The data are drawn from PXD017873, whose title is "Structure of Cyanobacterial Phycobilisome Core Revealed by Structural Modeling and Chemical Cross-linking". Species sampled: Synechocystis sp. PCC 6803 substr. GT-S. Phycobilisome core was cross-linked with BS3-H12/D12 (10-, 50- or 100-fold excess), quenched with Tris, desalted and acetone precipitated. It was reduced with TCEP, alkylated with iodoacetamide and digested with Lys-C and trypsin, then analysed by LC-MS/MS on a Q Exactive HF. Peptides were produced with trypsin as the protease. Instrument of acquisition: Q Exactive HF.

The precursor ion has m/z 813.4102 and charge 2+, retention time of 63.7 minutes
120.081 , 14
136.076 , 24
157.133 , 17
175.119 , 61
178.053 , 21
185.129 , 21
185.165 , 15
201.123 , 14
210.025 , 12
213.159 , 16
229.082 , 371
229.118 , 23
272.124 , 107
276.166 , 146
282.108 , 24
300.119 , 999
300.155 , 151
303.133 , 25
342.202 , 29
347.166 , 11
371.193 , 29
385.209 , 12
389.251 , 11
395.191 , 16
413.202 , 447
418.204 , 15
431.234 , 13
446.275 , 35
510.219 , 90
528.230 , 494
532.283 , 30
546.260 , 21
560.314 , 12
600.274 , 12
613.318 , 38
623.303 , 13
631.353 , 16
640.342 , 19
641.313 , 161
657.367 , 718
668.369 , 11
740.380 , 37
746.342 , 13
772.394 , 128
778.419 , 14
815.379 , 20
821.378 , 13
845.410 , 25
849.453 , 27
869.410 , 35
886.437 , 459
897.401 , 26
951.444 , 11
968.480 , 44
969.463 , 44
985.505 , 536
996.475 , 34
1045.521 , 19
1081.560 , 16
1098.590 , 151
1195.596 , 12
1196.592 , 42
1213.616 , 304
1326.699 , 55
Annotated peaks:
  175.119 y1
  276.166 y2
  389.251 y3
  446.275 y4
  560.314 y5
  657.367 y6
  772.394 y7
  886.437 y8
  985.505 y9
  1098.590 y10
  1213.616 y11
  1326.699 y12
  229.082 b2
  300.119 b3
  413.202 b4
  528.230 b5
  641.313 b6
  740.380 b7
  640.342 y6-NH3
  869.410 y8-NH3
  968.480 y9-NH3
  1081.560 y10-NH3
  1195.596 y11-H2O
  1196.592 y11-NH3
  282.108 b3-H2O
  395.191 b4-H2O
  510.219 b5-H2O
  623.303 b6-H2O
  951.444 b9-H2O
  272.124 a3
  385.209 a4
  613.318 a6
  157.133 AL-CO internal
  185.129 AL internal
  185.165 IV-CO internal
  201.123 LD-CO internal
  213.159 IV internal
  229.118 LD internal
  300.155 ALD internal
  342.202 LDI internal
  371.193 AALD internal
Best hit: [Formyl]-EAALDIVNDPNGITR
Match confidence: highly likely, 90%
Modified residues: formylation on the N-terminus | Intensity explained: 93% | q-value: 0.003 | Source protein: C-phycocyanin beta subunit (cpcB, Q54714) | Residues: 136-150 | Taxon: Synechocystis sp. | Precursor neutral mass: 1624.806 Da | Residues whose order the peaks leave open: E1-A2